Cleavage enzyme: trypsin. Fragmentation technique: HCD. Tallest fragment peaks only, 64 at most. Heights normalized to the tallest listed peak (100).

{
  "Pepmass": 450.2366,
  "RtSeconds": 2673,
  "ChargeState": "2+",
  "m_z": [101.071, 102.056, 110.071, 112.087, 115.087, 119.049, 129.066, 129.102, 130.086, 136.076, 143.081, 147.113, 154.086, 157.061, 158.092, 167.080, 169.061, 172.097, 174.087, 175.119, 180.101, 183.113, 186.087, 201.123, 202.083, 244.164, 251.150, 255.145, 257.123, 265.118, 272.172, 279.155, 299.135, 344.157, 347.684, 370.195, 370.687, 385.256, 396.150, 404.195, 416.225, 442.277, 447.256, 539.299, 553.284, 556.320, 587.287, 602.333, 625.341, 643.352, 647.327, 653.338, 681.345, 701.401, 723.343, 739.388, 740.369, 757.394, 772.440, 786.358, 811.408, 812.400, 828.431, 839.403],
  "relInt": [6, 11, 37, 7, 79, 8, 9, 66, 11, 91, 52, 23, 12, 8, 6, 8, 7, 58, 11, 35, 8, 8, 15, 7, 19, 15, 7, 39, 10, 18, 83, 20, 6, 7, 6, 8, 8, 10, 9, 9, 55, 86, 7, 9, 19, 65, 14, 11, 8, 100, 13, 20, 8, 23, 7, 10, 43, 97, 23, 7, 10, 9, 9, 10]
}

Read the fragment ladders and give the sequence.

Precursor m/z 450.2366 at 2+ works out to 898.459 Da neutral mass.

y series, C-terminal residue first, counted from water plus a proton (19.018):
y1 175.119: +156.101 = R
y2 272.172: +97.053 = P
y3 385.256: +113.084 = L/I
y4 442.277: +57.021 = G
y5 556.320: +114.043 = N
y6 643.352: +87.032 = S
y7 757.394: +114.042 = N
y8 828.431: +71.037 = A
Intact peptide (MH+) less the final y ion: 71.03 = A

The b series goes from the N-terminus, and its starting value is a proton (1.007):
b2 143.081: +142.074 = maybe A + A
b3 257.123: +114.042 = N
b4 344.157: +87.034 = S

The match is the peptide AANSNGLPR. Its calculated mass is 898.462 Da. These steps cannot tell L from I.

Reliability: near certain
What each peak is: y6 = 643.352, y7 = 757.394, y4 = 442.277, y2 = 272.172, a2 = 115.087, y5 = 556.320, b2 = 143.081, y7-NH3 = 740.369, y2-NH3 = 255.145, y1 = 175.119, internal NS = 202.083, internal AN = 186.087, internal NS-CO = 174.087, y3 = 385.256, y8-NH3 = 811.408, y7-H2O = 739.388, b3 = 257.123, y8 = 828.431, y6-H2O = 625.341, y7-H2O++ = 370.195, y7-NH3++ = 370.687, immonium R-NH3 = 112.087, b4 = 344.157, y1-NH3 = 158.092